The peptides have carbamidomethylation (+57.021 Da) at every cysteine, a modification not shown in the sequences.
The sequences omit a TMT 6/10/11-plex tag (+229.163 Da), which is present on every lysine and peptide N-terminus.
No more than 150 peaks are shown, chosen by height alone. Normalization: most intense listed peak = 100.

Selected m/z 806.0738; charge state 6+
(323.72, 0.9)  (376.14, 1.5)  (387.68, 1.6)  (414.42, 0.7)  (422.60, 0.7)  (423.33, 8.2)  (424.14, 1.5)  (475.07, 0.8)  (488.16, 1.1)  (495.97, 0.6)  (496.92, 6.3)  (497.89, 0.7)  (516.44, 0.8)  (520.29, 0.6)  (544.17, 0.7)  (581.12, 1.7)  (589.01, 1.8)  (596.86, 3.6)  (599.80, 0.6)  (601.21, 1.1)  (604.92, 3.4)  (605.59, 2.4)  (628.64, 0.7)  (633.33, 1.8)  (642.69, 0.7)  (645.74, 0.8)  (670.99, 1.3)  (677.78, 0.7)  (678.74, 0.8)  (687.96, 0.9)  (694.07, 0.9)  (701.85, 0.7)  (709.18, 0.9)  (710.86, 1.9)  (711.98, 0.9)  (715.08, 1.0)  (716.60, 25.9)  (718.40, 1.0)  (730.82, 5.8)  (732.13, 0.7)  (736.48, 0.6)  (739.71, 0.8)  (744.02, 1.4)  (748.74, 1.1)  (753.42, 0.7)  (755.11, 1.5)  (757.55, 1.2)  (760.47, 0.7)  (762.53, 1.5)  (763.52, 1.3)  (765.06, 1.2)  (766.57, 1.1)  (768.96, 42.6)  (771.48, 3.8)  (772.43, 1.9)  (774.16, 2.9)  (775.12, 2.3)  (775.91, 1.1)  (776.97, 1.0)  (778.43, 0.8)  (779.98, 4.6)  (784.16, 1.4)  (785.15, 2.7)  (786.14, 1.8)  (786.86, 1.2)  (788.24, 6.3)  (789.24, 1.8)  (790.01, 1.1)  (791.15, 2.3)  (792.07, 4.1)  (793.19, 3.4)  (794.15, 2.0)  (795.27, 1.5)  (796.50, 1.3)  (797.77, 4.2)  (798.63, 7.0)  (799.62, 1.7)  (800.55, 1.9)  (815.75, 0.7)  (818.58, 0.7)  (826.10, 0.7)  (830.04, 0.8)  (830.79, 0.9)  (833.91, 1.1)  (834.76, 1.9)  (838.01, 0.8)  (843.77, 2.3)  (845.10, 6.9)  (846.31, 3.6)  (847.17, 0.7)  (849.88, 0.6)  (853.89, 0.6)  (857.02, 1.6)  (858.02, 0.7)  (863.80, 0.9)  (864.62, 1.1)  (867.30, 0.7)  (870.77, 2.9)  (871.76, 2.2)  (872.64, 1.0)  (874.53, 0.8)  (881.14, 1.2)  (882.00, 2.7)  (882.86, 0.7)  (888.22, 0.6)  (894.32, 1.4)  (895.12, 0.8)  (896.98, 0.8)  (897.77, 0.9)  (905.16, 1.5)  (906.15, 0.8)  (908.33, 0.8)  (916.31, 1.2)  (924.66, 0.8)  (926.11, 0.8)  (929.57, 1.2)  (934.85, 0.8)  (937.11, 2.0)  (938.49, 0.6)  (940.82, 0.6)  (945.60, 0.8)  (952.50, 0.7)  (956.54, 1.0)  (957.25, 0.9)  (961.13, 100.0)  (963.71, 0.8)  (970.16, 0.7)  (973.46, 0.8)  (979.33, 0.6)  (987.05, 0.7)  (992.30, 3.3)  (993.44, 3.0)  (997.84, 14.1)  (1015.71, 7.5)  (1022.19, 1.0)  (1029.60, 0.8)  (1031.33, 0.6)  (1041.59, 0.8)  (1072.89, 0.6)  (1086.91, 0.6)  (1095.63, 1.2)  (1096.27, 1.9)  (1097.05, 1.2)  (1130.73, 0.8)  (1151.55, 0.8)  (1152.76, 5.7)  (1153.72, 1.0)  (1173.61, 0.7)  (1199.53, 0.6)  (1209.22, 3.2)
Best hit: SNTGGQAFPQCVFDHWQILPGDPFDNSSRPSQVVAETRK (high)
Modified residues: only the fixed ones | Theoretical neutral mass: 4830.3978 Da | Mass error: +0.3 ppm | Backbone bonds with an ion: 4 of 38 | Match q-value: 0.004 | From protein: Elongation factor 2 (Eef2, P58252) | Precursor neutral mass: 4830.399 Da
Peak identities:
423.33,b7 2+
774.16,b6
843.77,y21 3+
845.10,b7
992.30,b8

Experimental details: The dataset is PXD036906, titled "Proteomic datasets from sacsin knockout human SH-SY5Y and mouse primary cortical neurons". Sampled organism(s): Mus musculus. Proteolysis: trypsin. Fragmentation was done with CID. Fragment m/z values are accurate only to about 0.5.